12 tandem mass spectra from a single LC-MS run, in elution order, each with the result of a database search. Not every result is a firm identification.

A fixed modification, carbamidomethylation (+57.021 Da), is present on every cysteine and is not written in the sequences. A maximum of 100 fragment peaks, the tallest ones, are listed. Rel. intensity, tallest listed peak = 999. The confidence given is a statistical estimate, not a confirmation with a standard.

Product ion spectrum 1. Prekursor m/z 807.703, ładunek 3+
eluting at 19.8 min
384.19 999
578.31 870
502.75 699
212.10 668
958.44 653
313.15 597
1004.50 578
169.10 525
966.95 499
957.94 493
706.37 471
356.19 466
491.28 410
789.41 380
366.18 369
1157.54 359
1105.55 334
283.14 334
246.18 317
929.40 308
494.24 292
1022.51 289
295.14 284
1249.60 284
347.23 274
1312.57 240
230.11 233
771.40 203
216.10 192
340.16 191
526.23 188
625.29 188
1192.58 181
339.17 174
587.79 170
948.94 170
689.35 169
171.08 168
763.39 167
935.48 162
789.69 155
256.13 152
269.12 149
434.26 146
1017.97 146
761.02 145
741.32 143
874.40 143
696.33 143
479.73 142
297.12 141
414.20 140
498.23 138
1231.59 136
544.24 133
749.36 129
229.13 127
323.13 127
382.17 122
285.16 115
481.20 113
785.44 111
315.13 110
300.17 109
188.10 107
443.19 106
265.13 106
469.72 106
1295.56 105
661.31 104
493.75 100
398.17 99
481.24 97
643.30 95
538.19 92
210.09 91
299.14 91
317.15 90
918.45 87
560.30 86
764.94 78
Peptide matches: no reliable match
Precursor neutral mass: 2420.087 Da

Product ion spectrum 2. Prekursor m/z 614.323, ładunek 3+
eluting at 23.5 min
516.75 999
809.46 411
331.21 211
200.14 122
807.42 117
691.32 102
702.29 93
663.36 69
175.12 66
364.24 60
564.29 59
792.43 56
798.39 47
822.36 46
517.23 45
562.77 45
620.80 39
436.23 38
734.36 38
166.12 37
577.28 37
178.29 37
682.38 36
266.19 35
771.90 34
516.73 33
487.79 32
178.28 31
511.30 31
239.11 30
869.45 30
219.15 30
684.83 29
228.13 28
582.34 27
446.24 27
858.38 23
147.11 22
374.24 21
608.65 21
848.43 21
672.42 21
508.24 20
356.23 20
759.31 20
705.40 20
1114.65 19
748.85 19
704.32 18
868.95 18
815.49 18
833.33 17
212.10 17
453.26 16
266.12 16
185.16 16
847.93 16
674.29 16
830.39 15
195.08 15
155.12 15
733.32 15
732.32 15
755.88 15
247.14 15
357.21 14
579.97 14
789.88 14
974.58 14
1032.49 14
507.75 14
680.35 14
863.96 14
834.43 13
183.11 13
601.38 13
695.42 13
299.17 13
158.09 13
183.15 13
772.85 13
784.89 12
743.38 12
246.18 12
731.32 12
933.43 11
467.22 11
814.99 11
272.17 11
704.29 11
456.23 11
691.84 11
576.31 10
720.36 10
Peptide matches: unknown
Precursor neutral mass: 1839.947 Da

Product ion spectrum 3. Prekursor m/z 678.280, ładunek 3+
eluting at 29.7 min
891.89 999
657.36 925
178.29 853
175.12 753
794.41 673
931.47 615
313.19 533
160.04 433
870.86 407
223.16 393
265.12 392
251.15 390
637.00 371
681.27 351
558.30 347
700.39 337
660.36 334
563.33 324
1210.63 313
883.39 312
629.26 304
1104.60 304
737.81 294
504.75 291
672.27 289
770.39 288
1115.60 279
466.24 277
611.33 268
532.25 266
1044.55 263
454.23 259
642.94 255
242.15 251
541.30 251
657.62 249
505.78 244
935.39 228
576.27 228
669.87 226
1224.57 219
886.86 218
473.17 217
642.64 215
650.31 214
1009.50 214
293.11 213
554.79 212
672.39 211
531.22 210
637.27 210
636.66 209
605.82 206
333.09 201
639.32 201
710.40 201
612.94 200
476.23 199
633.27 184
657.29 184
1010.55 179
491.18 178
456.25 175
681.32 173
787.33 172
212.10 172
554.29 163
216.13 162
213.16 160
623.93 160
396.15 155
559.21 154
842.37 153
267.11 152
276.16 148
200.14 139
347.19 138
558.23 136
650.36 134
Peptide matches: not identified
Precursor neutral mass: 2031.818 Da

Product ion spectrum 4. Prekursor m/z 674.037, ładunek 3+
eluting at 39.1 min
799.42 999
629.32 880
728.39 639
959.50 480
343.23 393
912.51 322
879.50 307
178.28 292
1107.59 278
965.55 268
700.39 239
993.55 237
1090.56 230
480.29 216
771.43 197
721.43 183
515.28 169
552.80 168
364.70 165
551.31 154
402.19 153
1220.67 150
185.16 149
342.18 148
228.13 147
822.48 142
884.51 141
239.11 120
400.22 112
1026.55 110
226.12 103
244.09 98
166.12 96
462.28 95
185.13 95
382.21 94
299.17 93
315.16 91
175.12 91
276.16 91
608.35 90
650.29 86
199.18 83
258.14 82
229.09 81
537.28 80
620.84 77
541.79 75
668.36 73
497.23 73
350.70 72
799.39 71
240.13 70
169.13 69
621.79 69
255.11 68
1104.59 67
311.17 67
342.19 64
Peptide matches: unidentified
Precursor neutral mass: 2019.089 Da

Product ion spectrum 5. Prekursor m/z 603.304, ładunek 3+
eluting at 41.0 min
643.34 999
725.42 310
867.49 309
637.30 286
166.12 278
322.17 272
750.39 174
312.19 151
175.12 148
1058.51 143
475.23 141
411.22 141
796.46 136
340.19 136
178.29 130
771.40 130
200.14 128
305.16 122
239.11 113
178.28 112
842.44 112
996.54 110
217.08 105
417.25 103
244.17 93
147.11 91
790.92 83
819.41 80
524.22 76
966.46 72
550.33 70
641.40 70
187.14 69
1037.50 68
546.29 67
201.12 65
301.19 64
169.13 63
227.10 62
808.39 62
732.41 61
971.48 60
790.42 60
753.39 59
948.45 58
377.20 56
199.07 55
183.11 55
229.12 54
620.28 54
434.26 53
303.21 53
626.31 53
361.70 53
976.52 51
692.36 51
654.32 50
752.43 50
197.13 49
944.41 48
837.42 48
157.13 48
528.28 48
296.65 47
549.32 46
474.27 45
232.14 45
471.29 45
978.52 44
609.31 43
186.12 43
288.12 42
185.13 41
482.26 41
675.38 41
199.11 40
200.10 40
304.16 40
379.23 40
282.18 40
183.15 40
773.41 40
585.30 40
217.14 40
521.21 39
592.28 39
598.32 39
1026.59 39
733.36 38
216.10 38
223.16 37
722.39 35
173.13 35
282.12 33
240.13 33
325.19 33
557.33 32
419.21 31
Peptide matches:
1. SGHQNLLSEAQPELER (prob. 0.99)
PTMs: none | Calculated mass: 1806.8860 Da | Bond coverage: 12 of 15 | Precursor neutral mass: 1806.890 Da
Identified fragments: {"y1": 175.12, "y2": 304.16, "y3": 417.25, "y4": 546.29, "y5": 643.34, "y5²⁺": 322.17, "y6": 771.40, "y7": 842.44, "y8": 971.48, "y9": 1058.51, "b3": 282.12, "b5": 524.22, "b6": 637.30, "b7": 750.39, "b8": 837.42, "b8²⁺": 419.21, "b9": 966.46, "b10": 1037.50, "y4-H2O": 528.28, "y5-NH3": 626.31, "y6-H2O": 753.39, "y6-H2O²⁺": 377.20, "b6-NH3": 620.28, "b7-NH3": 733.36, "b8-H2O": 819.41, "b9-H2O": 948.45, "b9-NH3²⁺": 475.23, "b15-H2O²⁺": 808.39, "a6": 609.31, "a7": 722.39, "int. LS-CO": 173.13, "int. LS-H2O": 183.11, "int. SE-H2O": 199.07, "int. PE-CO": 199.11, "int. AQ": 200.10, "int. LS": 201.12, "int. SE": 217.08, "int. PE": 227.10, "int. SEA": 288.12, "int. PEL": 340.19}

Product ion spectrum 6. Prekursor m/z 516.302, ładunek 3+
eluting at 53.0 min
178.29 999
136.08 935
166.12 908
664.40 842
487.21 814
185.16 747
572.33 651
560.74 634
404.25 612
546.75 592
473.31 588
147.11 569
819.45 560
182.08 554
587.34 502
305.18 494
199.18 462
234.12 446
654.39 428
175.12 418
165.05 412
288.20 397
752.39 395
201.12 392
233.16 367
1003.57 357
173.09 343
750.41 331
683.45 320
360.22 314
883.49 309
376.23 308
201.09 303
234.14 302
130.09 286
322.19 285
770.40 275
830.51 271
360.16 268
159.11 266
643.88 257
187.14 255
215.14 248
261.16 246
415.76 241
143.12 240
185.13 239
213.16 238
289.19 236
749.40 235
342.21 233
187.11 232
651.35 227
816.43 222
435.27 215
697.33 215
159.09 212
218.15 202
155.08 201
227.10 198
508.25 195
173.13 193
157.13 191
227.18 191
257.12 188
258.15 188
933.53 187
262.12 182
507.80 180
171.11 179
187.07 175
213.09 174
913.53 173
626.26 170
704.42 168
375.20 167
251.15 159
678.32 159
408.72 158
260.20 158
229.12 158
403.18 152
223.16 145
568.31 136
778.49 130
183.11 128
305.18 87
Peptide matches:
1. KVNPETTLFLVASK (prob. 0.90)
PTMs: none | Calculated mass: 1545.8766 Da | Bond coverage: 8 of 13 | Precursor neutral mass: 1545.884 Da
Identified fragments: {"y1": 147.11, "y2": 234.14, "y3": 305.18, "y4": 404.25, "y6": 664.40, "b3": 342.21, "b5": 568.31, "b7": 770.40, "b8": 883.49, "b10²⁺": 572.33, "y1-NH3": 130.09, "b6-H2O": 651.35, "b7-H2O": 752.39}

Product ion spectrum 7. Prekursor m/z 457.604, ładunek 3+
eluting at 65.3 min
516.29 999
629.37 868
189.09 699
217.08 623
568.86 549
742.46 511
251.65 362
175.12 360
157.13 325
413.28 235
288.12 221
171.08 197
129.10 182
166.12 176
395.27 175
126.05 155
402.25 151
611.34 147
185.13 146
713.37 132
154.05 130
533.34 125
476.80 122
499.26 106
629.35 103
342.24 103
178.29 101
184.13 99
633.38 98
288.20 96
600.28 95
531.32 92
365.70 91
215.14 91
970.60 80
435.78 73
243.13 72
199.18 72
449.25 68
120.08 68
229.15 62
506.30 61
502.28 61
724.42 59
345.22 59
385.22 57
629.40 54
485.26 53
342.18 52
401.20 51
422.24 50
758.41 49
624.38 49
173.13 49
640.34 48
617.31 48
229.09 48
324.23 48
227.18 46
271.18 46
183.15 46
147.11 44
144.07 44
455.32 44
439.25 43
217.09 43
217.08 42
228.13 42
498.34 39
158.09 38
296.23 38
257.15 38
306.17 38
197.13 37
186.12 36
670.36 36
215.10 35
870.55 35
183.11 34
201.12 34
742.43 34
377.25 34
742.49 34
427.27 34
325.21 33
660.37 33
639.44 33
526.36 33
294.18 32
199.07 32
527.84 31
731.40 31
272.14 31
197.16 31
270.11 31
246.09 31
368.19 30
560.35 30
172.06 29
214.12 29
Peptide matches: no peptide assigned
Precursor neutral mass: 1369.790 Da

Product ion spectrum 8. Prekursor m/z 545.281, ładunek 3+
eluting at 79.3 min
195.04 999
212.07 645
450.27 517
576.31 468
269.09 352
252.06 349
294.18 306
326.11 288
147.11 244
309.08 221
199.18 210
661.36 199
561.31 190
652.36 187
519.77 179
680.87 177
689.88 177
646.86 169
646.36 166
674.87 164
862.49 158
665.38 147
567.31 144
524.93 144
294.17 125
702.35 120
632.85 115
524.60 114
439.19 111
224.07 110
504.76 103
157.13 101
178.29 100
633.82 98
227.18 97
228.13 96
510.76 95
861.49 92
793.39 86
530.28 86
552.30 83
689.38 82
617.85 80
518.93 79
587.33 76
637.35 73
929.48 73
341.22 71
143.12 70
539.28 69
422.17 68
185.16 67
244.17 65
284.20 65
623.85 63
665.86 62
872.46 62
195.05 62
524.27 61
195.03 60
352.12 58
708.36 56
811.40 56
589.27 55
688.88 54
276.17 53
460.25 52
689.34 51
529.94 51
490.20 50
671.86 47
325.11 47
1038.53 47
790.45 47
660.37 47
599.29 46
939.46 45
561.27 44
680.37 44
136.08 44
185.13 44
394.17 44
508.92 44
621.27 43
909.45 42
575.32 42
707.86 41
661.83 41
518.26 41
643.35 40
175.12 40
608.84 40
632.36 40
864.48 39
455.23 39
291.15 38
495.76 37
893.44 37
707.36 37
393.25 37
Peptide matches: no reliable match
Precursor neutral mass: 1632.821 Da

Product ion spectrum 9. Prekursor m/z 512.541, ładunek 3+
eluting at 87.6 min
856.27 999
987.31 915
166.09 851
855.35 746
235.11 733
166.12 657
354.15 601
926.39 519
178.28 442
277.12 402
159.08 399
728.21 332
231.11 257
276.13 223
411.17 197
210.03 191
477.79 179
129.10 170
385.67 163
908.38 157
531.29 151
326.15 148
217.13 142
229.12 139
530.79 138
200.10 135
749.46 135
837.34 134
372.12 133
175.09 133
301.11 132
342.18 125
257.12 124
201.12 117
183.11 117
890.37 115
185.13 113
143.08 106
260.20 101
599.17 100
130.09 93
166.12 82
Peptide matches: unidentified
Precursor neutral mass: 1534.601 Da

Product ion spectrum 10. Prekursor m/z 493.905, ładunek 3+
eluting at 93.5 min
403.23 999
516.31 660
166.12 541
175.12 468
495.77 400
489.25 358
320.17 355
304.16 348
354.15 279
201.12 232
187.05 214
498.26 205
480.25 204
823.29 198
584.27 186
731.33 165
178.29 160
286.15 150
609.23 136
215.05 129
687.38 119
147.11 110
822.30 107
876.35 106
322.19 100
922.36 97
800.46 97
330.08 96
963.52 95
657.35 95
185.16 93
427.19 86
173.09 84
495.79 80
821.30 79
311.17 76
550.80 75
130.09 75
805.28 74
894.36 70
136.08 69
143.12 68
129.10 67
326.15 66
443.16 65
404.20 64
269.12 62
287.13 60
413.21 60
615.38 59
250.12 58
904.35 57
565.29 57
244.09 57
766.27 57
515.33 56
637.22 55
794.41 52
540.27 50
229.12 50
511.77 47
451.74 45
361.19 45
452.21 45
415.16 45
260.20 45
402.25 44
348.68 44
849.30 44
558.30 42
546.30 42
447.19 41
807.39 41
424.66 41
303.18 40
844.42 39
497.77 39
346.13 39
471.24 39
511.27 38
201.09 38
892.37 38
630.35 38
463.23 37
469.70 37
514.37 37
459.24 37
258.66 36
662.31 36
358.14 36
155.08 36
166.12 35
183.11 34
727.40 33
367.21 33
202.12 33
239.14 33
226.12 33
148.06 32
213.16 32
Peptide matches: no peptide assigned
Precursor neutral mass: 1478.693 Da

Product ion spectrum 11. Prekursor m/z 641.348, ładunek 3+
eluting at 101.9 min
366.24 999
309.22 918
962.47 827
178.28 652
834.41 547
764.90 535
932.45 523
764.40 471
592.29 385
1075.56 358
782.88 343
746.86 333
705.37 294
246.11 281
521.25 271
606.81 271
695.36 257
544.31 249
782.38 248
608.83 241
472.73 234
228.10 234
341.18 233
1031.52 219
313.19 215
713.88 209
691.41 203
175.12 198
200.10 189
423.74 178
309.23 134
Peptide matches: unknown
Precursor neutral mass: 1921.022 Da

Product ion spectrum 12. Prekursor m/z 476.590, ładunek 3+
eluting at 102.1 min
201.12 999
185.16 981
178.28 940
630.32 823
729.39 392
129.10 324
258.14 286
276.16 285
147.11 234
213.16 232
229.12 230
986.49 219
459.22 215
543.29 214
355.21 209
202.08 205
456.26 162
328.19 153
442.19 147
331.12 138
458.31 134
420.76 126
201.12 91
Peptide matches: no reliable match
Precursor neutral mass: 1426.748 Da

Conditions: Species sampled: Escherichia coli. Sample conditions: run type: fraction series; strain: K12; material: affinity pull-down eluate from cell lysate; genotype: SPA-tagged nusG; treatment: anti-FLAG pull-down, bait NusG; extract: sulfo-SDA crosslinked tryptic peptides, peptide size exclusion fraction; fraction: SEC fraction 10. Peptides were produced with trypsin as the protease. Acquisition instrument: Orbitrap Fusion Lumos.